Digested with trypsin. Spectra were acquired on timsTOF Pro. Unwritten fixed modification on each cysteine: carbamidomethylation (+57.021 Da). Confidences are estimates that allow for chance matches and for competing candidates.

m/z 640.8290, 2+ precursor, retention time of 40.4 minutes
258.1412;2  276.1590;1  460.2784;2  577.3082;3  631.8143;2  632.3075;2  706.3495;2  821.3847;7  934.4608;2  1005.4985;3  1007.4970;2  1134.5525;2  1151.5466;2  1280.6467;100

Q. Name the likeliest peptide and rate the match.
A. RGYSIEDLAEK, probability 99%

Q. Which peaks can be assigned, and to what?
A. 258.1412 y2-H2O, 276.1590 y2, 460.2784 y4, 577.3082 b5, 631.8143 precursor-H2O(2+), 632.3075 precursor-NH3(2+), 706.3495 b6, 821.3847 b7, 934.4608 b8, 1005.4985 b9, 1134.5525 b10, 1280.6467 precursor

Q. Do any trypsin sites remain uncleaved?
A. 1 altogether: after R1.

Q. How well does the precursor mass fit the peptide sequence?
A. The calculated m/z is 640.8277, so the error is +2.0 ppm.